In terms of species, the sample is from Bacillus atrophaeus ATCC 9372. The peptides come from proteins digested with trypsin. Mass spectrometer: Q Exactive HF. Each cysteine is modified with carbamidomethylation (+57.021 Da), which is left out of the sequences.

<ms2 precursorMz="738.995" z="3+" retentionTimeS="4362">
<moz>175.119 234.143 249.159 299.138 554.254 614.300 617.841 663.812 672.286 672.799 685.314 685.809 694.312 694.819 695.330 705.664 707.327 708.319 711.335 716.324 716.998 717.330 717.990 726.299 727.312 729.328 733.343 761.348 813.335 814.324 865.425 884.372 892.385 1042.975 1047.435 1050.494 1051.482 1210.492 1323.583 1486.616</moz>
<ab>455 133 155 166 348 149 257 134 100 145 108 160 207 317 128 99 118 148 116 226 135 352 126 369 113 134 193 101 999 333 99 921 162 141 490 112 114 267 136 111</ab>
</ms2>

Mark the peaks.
{"y1 +R": 175.119, "y4 +SYE": 554.254, "y6 +GD": 726.299, "y7 +S": 813.335, "y8 +A": 884.372, "y9 +Y": 1047.435, "y10 +Y": 1210.492, "y11 +I": 1323.583, "b6": 729.328, "b7 +Y": 892.385, "int PEDQKY": 761.348}

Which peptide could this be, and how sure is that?
  MPEDQKYIYYASGDSYER | 99%

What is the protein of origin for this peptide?
Chaperone protein HtpG (htpG, A0ABN3ZK14), residues 426 to 443.